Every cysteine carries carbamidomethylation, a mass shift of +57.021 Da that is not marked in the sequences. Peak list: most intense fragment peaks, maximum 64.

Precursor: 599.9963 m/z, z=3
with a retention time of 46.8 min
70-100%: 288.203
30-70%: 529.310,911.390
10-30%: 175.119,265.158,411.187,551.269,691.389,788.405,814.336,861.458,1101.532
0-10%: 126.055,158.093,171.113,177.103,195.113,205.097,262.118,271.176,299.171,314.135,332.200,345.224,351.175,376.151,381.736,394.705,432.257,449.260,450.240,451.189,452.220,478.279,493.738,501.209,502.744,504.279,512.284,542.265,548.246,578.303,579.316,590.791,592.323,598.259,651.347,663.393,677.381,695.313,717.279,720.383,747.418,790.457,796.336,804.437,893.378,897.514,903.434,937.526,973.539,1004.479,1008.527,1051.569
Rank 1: IGAVHNVVFGGFAPSAVR
Reliability: very strong, 99%
Lower-ranked matches: nothing close
Mods: none | Molecular formula: C83H128N24O21 | Calculated mass: 1796.9686 Da | Error: -0.8 ppm | Explained intensity: 34% | Backbone bonds with an ion: 12 of 17 | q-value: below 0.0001 | Source protein: Acetate--CoA ligase (acs, Q0RDF8) | Organism: Frankia alni | Order not shown by the fragments: I1-G2, A3-H5, F12-A13, A16-V17
Peak assignments: y1-NH3+ = 158.093, b2+ = 171.113, y1+ = 175.119, int. FGG = 262.118, y5++ = 265.158, y3+ = 345.224, int. VHN = 351.175, y4+ = 432.257, b5+ = 478.279, y5-NH3+ = 512.284, y5+ = 529.310, b6+ = 592.323, a7+ = 663.393, b7+ = 691.389, y14-H2O++ = 720.383, y7+ = 747.418, b8+ = 790.457, y8+ = 804.437, y9+ = 861.458, b9+ = 937.526, y10+ = 1008.527, b11+ = 1051.569

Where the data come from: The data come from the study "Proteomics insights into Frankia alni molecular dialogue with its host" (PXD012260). The sample was prepared from Frankia alni ACN14a. Sample conditions: strain: ACN14a. Proteins were proteolysed with trypsin. Instrument of acquisition: Q Exactive.